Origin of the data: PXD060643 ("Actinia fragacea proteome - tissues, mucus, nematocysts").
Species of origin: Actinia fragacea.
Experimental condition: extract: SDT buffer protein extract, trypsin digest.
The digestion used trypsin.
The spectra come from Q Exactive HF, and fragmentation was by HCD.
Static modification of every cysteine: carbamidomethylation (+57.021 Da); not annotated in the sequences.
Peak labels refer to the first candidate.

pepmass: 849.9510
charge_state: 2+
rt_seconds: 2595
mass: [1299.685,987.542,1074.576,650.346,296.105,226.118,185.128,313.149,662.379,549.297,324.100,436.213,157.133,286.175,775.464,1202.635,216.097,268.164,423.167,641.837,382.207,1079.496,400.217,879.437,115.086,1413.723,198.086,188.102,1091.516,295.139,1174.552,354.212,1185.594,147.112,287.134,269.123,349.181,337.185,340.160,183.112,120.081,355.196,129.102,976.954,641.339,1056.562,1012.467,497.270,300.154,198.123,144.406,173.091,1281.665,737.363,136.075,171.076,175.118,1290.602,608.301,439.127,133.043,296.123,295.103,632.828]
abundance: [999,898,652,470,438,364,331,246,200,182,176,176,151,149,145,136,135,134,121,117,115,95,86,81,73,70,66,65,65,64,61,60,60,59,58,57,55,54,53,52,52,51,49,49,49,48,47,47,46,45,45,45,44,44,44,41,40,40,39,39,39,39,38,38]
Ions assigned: y1 +R = 175.118, y3 +SS = 349.181, y4 +S = 436.213, y5 +L = 549.297, y6 +I = 662.379, y7 +I = 775.464, y9 +PD = 987.542, y10 +S = 1074.576, y11 +Q = 1202.635, y12 +P = 1299.685, y12^2 = 650.346, y13 +N = 1413.723, b2 +IA = 185.128, b3 +T = 286.175, b4 +N = 400.217, b5 +P = 497.270, y10-H2O = 1056.562, y12-H2O = 1281.665, y12-H2O^2 = 641.339, y12-NH3^2 = 641.837, b3-H2O = 268.164, b4-H2O = 382.207, b6-NH3 = 608.301, a2 = 157.133, int. AT = 173.091, int. TN-CO = 188.102, int. TN-H2O = 198.086, int. PQ-CO = 198.123, int. TN = 216.097, int. PQ = 226.118, int. ATN-H2O = 269.123, int. ATN = 287.134, int. TNP-H2O = 295.139, int. TNP = 313.149, int. NPQ = 340.160
Top hit: IATNPQSPDIILSSSR, 0.99
Modified residues: none
Formula: C72H123N21O26
Calculated mass: 1697.8948 Da
Precursor error: -4.3 ppm
Neutral mass: 1697.887 Da
Specificity: one end was not made by the enzyme
Residues whose order the peaks leave open: I1-A2, P8-D9